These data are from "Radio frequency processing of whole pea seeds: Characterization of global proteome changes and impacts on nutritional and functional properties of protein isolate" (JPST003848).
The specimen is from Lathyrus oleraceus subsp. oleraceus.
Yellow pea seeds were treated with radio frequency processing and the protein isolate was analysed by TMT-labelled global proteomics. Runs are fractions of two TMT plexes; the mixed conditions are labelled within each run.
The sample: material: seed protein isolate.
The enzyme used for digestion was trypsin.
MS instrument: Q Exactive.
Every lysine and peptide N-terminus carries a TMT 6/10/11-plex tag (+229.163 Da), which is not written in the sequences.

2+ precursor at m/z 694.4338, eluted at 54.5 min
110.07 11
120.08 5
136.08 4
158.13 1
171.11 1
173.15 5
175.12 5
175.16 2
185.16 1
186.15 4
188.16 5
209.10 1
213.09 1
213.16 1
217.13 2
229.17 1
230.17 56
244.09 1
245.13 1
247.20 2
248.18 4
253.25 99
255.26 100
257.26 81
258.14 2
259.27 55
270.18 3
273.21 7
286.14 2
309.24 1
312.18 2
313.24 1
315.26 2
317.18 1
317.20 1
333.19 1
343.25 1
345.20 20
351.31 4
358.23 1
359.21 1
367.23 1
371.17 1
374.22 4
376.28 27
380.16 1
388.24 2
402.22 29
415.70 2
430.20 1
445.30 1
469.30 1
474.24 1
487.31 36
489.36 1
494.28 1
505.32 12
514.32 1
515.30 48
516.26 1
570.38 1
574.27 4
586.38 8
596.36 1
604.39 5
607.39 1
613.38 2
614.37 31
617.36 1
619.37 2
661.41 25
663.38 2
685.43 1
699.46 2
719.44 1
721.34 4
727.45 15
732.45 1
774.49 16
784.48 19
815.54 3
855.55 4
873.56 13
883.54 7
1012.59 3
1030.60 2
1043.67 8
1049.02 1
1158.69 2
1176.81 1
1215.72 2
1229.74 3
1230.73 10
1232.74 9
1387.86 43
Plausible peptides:
1. DGIVLGVEK (0.99)
Elemental formula: C57[13C]8H112N12[15N]2O18; Share of listed intensity explained: 47%; Bonds covered: 8 of 8; Species: Pisum sativum; Residues whose order the peaks leave open: none
What each peak is:
mz,ion
230.17,cleaved tag
270.18,int(GIV)
286.14,int(GVE)
317.20,a1
345.20,b1
374.22,a2
376.28,y1
402.22,b2
487.31,a3
505.32,y2
515.30,b3
586.38,y3-H2O
596.36,b4-H2O
604.39,y3
614.37,b4
661.41,y4
685.43,parent-H2O++
699.46,a5
727.45,b5
774.49,y5
784.48,b6
855.55,y6-H2O
873.56,y6
883.54,b7
1012.59,b8
1043.67,y8
1387.86,parent